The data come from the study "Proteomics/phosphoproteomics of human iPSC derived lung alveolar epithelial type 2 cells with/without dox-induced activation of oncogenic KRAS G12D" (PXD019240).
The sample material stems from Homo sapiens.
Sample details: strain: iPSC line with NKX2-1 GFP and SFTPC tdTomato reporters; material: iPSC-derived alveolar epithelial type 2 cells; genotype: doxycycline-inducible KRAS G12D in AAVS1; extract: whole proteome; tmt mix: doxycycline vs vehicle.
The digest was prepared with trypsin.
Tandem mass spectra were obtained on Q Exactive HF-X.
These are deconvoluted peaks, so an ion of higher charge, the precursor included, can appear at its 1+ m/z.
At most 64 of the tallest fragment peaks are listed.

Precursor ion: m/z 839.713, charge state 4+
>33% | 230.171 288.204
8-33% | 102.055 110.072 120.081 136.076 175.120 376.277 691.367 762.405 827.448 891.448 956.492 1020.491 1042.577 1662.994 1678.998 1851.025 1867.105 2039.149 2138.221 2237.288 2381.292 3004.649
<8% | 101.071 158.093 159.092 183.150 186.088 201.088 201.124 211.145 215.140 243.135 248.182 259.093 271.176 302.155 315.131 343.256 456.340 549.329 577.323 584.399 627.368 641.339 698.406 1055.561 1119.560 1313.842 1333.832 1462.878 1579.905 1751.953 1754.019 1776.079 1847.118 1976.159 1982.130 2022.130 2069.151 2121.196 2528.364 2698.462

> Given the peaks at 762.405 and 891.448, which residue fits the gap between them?
gap=129.043; residue=glutamate (E); residue mass=129.043

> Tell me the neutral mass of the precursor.
Result 3354.823 Da; calc: (m/z − 1.00728) × 4.

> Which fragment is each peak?
- y_1, 175.120
- y_2, 288.204
- y_14, 1754.019
- y_15, 1867.105
- y_16, 1982.130
- y_17, 2039.149
- y_18, 2138.221
- y_19, 2237.288
- b_3, 577.323
- b_4, 691.367
- b_5, 762.405
- b_6, 891.448
- b_7, 1020.491
- b_8, 1119.560
- y_1-NH3, 158.093
- y_2-NH3, 271.176
- y_17-NH3, 2022.130
- y_18-NH3, 2121.196
- b_4-CH4SO, 627.368
- b_5-CH4SO, 698.406
- b_6-CH4SO, 827.448
- b_7-CH4SO, 956.492
- b_8-CH4SO, 1055.561
- b_25-CH4SO, 3004.649
- a_3, 549.329
- int(IP-CO), 183.150
- int(NA), 186.088
- int(AE), 201.088
- int(SI), 201.124
- int(IP), 211.145
- int(EE), 259.093
- int(NAE), 315.131
- immonium E, 102.055
- cleaved tag, 230.171

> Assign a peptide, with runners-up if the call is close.
[TMT6plex]-M[Oxidation]SINAEEVVVGDLVEVK[TMT6plex]GGDRIPADLR [confident]

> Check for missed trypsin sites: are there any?
Uncut after K17 and R21; total 2.

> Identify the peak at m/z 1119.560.
The m/z 1119.560 peak is b_8, meaning the first 8 residues (MSINAEEV), charge 1+.